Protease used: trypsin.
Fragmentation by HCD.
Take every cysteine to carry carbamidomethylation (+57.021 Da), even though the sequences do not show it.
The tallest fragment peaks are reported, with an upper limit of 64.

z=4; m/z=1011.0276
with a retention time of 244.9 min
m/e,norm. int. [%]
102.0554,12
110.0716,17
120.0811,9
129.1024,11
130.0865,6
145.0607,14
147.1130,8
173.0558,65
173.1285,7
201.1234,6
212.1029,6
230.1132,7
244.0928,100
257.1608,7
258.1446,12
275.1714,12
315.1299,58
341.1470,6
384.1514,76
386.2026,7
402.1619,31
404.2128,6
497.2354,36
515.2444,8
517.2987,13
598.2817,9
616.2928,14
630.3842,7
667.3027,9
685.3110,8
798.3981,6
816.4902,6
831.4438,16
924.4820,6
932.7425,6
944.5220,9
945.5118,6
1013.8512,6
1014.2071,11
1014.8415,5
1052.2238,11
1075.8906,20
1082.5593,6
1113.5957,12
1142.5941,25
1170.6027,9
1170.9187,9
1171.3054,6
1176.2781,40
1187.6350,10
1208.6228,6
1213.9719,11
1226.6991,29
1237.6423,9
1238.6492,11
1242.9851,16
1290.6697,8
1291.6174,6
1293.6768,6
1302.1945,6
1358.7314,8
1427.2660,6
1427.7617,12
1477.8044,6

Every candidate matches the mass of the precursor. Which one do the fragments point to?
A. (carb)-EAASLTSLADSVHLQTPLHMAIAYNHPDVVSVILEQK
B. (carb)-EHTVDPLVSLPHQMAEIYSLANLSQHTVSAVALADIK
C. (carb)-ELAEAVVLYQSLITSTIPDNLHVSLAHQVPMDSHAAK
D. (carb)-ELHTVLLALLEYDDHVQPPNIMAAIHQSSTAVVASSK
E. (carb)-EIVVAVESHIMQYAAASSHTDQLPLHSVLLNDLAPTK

Answer: A
Matches (b and y ions) = 26 for A, 3 for B, 3 for C, 4 for D and 2 for E.

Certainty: very strong, 99%
Ion assignments: imm. E 102.0554; imm. H 110.0716; y1-H2O+ 129.1024; y1-NH3+ 130.0865; a1+ 145.0607; y1+ 147.1130; b1+ 173.0558; int SL-CO 173.1285; int SL 201.1234; int QT-H2O 212.1029; int QT 230.1132; b2+ 244.0928; y2-H2O+ 257.1608; y2-NH3+ 258.1446; y2+ 275.1714; b3+ 315.1299; b4-H2O+ 384.1514; y3-H2O+ 386.2026; b4+ 402.1619; y3+ 404.2128; b5-H2O+ 497.2354; b5+ 515.2444; y4+ 517.2987; b6-H2O+ 598.2817; b6+ 616.2928; y5+ 630.3842; b7-H2O+ 685.3110; b8-H2O+ 798.3981; y7+ 816.4902; y28+++ 1052.2238; b30+++ 1075.8906; y19++ 1082.5593; y30+++ 1113.5957; y31+++ 1142.5941; y32+++ 1176.2781; y21++ 1187.6350; y33+++ 1213.9719; y11+ 1226.6991; y34+++ 1242.9851; y23-NH3++ 1293.6768; y23++ 1302.1945; y24++ 1358.7314; y25++ 1427.2660; y25++ 13C 1427.7617; y13+ 1477.8044